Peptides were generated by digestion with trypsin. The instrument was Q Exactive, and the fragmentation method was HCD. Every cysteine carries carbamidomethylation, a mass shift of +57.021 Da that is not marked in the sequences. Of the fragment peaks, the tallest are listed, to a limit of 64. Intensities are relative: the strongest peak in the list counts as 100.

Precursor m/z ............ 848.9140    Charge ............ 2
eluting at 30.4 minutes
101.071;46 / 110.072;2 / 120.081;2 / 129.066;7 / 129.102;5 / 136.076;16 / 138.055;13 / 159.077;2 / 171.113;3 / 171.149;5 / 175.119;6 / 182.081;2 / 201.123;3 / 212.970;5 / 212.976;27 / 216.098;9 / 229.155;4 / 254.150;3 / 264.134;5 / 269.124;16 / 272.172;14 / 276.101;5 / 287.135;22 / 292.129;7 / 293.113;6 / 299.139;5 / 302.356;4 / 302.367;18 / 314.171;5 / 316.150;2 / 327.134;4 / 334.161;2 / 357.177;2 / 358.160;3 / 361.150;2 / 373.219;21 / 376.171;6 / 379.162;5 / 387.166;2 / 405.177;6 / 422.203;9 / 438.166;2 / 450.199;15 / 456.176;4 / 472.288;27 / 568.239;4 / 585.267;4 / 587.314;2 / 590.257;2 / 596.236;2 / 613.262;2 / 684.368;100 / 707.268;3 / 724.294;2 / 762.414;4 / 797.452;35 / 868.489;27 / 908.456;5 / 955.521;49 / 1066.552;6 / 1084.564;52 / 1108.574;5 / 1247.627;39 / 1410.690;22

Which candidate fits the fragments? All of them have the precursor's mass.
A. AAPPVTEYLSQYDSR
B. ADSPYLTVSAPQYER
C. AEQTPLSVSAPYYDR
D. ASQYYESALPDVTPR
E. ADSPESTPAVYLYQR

D = ASQYYESALPDVTPR.

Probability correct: 99%
Fragment assignments: 175.119 [y(1)]; 272.172 [y(2)]; 373.219 [y(3)]; 472.288 [y(4)]; 587.314 [y(5)]; 684.368 [y(6)]; 797.452 [y(7)]; 868.489 [y(8)]; 955.521 [y(9)]; 1084.564 [y(10)]; 1247.627 [y(11)]; 1410.690 [y(12)]; 159.077 [b(2)]; 287.135 [b(3)]; 450.199 [b(4)]; 613.262 [b(5)]; 1066.552 [y(10)-18]; 269.124 [b(3)-18]; 596.236 [b(5)-17]; 724.294 [b(6)-18]; 422.203 [a(4)]; 585.267 [a(5)]; 201.123 [internal VT]; 216.098 [internal SQ]; 264.134 [internal QY-28]; 292.129 [internal QY]; 293.113 [internal YE]; 299.139 [internal YY-28]; 316.150 [internal DVT]; 327.134 [internal YY]; 361.150 [internal SQY-18]; 379.162 [internal SQY]; 438.166 [internal YYE-18]; 456.176 [internal YYE]; 101.071 [imm. Q]; 136.076 [imm. Y]